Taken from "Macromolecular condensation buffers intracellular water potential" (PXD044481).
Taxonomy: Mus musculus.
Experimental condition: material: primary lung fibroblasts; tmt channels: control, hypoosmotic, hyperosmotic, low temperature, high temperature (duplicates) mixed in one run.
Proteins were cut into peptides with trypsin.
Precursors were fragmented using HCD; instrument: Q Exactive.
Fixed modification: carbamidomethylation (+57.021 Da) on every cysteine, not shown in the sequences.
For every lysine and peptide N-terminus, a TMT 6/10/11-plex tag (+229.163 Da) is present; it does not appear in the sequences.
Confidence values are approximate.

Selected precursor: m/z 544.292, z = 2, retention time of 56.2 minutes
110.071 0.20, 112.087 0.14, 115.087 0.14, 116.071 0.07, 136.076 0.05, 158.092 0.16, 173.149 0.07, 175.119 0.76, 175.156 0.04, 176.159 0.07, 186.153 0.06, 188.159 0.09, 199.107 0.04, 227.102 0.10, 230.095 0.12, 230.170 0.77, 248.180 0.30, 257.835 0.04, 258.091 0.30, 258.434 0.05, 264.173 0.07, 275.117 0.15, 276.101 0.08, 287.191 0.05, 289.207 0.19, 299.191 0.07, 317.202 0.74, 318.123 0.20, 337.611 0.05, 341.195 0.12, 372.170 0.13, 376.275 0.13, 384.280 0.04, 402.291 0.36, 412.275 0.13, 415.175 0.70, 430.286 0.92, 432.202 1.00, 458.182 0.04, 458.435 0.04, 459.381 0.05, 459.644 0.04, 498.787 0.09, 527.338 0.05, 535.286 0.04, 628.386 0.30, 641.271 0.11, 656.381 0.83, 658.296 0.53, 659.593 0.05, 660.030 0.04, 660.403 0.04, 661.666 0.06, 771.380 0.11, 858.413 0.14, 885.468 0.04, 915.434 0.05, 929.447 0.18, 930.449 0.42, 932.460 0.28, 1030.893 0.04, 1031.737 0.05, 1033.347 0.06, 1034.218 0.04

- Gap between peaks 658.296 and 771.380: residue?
  Difference 113.084, in line with leucine or isoleucine (L/I) (residue mass 113.084).

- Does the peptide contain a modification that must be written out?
  No, none to report.

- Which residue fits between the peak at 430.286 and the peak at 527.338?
  The residue mass of proline (P) is 97.053, which matches the gap of 97.052.

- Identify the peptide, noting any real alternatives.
  SIPEPCR [98%]

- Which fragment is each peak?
  175.119 (y1 +R); 432.202 (y3 +PC); 658.296 (y5 +PE); 771.380 (y6 +I); 317.202 (b1 +S); 430.286 (b2 +I); 527.338 (b3 +P); 656.381 (b4 +E); 158.092 (y1-NH3); 318.123 (y2-NH3); 415.175 (y3-NH3); 641.271 (y5-NH3); 412.275 (b2-H2O); 289.207 (a1); 402.291 (a2); 628.386 (a4); 535.286 (precursor-H2O++); 199.107 (int PE-CO); 227.102 (int PE); 230.095 (int PC-CO); 258.091 (int PC); 112.087 (R-NH3 immonium); 230.170 (whole tag)

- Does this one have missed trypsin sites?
  Count: 0.

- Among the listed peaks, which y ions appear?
  y1, y3, y5 and y6.

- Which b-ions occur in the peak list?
  b1, b2, b3 and b4.